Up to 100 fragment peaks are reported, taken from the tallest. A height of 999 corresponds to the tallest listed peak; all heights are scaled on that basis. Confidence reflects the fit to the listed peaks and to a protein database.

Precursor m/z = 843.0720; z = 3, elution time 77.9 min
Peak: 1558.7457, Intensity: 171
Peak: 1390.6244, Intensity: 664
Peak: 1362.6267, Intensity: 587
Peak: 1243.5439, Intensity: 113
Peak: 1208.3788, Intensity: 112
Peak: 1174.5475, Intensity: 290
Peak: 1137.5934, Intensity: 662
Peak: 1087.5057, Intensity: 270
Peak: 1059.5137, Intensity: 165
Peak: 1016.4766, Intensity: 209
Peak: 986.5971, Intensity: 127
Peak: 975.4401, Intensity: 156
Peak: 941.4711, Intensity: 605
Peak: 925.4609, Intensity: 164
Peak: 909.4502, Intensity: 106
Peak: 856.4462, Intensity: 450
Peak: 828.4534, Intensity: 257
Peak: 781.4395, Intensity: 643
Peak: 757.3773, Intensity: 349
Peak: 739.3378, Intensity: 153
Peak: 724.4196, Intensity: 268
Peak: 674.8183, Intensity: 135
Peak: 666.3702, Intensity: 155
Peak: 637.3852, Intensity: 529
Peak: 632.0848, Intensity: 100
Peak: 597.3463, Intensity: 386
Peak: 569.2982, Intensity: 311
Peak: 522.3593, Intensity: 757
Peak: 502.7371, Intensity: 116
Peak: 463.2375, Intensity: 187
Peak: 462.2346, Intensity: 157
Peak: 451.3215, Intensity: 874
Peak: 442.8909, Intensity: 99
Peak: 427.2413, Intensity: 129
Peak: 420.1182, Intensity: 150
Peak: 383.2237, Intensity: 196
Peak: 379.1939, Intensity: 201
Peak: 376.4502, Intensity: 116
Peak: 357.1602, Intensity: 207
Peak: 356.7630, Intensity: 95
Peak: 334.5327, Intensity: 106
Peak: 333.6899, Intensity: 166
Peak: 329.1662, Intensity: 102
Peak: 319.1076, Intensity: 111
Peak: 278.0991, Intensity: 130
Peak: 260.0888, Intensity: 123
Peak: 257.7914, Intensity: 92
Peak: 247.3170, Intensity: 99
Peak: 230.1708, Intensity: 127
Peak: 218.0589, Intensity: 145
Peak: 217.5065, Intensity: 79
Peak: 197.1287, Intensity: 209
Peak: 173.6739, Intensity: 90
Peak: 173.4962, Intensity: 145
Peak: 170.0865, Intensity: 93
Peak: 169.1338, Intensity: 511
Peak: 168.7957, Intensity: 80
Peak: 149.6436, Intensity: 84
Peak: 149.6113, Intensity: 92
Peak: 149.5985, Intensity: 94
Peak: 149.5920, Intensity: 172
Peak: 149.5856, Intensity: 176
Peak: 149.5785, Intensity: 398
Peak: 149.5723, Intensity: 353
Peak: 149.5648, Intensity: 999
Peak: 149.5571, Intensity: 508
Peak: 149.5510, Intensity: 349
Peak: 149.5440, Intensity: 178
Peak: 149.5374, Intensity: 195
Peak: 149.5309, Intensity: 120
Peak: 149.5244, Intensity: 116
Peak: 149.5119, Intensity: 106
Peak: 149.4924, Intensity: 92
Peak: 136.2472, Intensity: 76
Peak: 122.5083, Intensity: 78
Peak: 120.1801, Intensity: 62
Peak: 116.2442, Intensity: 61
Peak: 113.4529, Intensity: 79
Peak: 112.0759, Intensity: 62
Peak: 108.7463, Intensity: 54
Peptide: RAQAGLC[Carbamidomethyl]VC[Carbamidomethyl]ASSEPVC[Carbamidomethyl]GSDAK[TMTpro]
Probability: 99%
Formula: C95[13C]7H172N30[15N]2O36S3 | Mass error: -0.3 ppm | Bonds covered: 14 of 20 | Source protein: Serine protease HTRA1 (Htra1, Q9R118) | Location: 104-124 | Neutral mass: 2526.194 Da | Order not shown by the fragments: R1-A4, G5-L6, S12-E13, P14-V15
Fragment matches: 451.3215: y1 | 522.3593: y2 | 1390.6244: b13 | 1137.5934: y8 | 781.4395: y5 | 941.4711: y6 | 1362.6267: a13 | 637.3852: y3 | 169.1338: internal-PV-CO | 856.4462: b8 | 597.3463: b6 | 757.3773: b7 | 569.2982: y8++ | 1174.5475: b11 | 1087.5057: b10 | 724.4196: y4 | 828.4534: a8 | 197.1287: internal-PV | 1016.4766: b9 | 357.1602: internal-PVC[Carbamidomethyl] | 379.1939: b7++ | 1059.5137: a10 | 462.2346: y6-H2O++ | 420.1182: internal-C[Carbamidomethyl]GSD | 218.0589: internal-C[Carbamidomethyl]G | 427.2413: b4 | 260.0888: internal-GSD | 319.1076: internal-C[Carbamidomethyl]AS

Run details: The sample comes from Mus musculus. Enzyme: trypsin. Instrument: Orbitrap Fusion, HCD.